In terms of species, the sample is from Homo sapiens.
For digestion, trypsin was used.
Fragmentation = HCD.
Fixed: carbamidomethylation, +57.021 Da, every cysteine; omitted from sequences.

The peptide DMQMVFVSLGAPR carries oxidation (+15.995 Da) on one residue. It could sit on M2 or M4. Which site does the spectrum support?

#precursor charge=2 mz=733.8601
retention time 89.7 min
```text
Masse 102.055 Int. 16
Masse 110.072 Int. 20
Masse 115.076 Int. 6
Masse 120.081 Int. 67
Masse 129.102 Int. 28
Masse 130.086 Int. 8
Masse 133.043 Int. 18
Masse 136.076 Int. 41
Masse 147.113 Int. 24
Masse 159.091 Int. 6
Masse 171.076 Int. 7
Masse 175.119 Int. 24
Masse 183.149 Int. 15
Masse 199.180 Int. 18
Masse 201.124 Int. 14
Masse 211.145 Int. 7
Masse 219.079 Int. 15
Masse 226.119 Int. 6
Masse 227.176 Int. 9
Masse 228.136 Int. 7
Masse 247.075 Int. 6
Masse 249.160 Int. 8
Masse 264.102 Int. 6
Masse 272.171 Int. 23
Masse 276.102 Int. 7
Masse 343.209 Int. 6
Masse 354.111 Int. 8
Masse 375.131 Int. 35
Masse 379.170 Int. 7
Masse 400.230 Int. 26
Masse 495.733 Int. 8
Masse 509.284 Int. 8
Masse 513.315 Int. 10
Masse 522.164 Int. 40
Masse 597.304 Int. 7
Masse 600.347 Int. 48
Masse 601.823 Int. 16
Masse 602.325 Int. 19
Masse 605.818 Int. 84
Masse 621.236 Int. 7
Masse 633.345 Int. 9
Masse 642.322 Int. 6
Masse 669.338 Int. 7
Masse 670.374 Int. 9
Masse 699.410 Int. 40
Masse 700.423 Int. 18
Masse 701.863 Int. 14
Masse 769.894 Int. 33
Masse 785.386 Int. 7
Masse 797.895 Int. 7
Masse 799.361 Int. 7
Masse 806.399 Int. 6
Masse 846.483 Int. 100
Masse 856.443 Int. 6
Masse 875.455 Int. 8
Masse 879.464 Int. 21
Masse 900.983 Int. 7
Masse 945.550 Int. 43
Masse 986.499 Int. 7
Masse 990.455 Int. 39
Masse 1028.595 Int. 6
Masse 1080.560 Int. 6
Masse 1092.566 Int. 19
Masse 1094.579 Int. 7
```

The modification sits at M4, so the peptide is DMQM[Oxidation]VFVSLGAPR. ion(s): b2 at 247.075 and b3 at 375.131 | fits: M4 | does not fit: M2.

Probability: 0.99
Peaks accounted for:
y8 846.483
F immonium 120.081
y6 600.347
y9 945.550
y7 699.410
b4 522.164
b3 375.131
y4 400.230
y1 175.119
y2 272.171
y11-H2O^2 iso1 602.325
y11-H2O^2 601.823
a2 219.079
internal SL 201.124
p-CH4SO^2 701.863
y5 513.315
internal QM[Oxidation] 276.102
b5 621.236
y3 343.209
internal GAP 226.119
b2 247.075